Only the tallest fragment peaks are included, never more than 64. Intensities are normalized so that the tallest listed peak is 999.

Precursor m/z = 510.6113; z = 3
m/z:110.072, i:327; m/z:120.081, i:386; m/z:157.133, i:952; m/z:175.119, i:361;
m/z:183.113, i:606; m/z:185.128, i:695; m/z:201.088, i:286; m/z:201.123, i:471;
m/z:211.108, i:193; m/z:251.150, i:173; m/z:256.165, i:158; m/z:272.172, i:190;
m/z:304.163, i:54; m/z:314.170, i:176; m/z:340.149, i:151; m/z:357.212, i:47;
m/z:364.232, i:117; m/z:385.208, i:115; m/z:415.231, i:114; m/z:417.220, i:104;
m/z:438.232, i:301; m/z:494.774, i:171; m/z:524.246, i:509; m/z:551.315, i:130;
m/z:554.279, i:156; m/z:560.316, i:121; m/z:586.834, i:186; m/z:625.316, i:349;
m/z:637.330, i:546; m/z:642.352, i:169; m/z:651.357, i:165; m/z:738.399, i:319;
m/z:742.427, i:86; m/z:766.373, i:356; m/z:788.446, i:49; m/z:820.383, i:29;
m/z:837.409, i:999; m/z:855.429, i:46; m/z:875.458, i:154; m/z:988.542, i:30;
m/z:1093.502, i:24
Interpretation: EVEALLHLAHQNR
Estimated probability: 99%
Elemental formula: C66H108N22O20
Error: +0.7 ppm
Matched intensity: 38%
Bond coverage: 10 of 12
Marked peaks:
y1+ +R 175.119
y3+ +QN 417.220
y4+ +H 554.279
y5+ +A 625.316
y6+ +L 738.399
y7+ +H 875.458
y7++ 438.232
y8+ +L 988.542
y8++ 494.774
y9++ +L 551.315
y10++ +A 586.834
y11++ +E 651.357
y11-H2O++ 642.352
b2-H2O+ 211.108
b3-H2O+ 340.149
a2+ 201.123
EAL internal 314.170
LLH internal 364.232
Imm-H 110.072
Another precursor seems to contribute: ALAELGYER/2 at m/z 511.27, with b2+ 185.128, b3+ 256.165, y2+ 304.163, b4+ 385.208, y4+ 524.246, y5+ 637.330, y6+ 766.373, y7+ 837.409

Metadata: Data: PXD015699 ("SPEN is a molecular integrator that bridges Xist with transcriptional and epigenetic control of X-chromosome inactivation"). Source species: Mus musculus. Conditions of this sample: material: nuclear extract; extract: GFP-trap immunoprecipitate. The protein sample was treated with trypsin for digestion. Acquisition details: instrument Q Exactive HF-X, fragmentation HCD.